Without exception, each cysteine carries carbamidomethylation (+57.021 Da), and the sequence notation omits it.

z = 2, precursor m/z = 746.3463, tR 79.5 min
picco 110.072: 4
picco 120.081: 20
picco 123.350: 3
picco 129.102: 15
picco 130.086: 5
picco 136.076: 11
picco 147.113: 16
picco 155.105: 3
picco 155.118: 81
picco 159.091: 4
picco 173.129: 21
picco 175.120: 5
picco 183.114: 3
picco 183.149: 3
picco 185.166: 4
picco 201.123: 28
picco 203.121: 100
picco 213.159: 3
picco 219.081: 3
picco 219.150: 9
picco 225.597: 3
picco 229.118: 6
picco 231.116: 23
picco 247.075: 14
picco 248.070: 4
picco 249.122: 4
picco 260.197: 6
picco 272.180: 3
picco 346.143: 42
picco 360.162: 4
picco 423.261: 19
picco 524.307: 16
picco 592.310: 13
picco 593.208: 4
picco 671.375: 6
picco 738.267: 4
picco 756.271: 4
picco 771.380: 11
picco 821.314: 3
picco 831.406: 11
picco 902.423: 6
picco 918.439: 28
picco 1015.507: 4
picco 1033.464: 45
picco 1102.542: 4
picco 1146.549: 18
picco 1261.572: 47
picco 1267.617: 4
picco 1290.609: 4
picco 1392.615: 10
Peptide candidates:
#1 VMDLDSCFTYLK (confidence 0.99)
Modified residues: only the fixed ones
Molecular formula: C66H102N14O21S2
Monoisotopic mass: 1490.6785 Da
Mass error: -0.3 ppm
Bonds covered: 11 of 11
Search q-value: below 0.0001
Protein: Methyltransferase type 11 domain-containing protein (LOC101256176, A0A3Q7G067)
Species: Solanum lycopersicum
Neutral mass: 1490.678 Da
Fragment ions: immonium F at 120.081, y1-H2O at 129.102, y1-NH3 at 130.086, immonium Y at 136.076, y1 at 147.113, DL-CO internal at 201.123, a2 at 203.121, MD-CO internal at 219.081, DL internal at 229.118, b2 at 231.116, MD internal at 247.075, SC internal at 248.070, FT internal at 249.122, y2 at 260.197, b3 at 346.143, y3 at 423.261, y4 at 524.307, y5 at 671.375, b7 at 821.314, y6 at 831.406, y7 at 918.439, y8 at 1033.464, y9 at 1146.549, y10 at 1261.572, y11 at 1392.615

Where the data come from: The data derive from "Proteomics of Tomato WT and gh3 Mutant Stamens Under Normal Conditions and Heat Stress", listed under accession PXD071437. Species: Solanum lycopersicum. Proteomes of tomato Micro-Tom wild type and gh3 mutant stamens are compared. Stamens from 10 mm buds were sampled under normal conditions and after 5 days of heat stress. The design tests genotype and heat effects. Stamens ground, lysed in SDT buffer, FASP tryptic digestion, nano-UPLC coupled to Q Exactive Plus orbitrap mass spectrometer. Recorded for this sample: strain: Micro-Tom; material: stamens from 10 mm floral buds. The digesting enzyme was trypsin.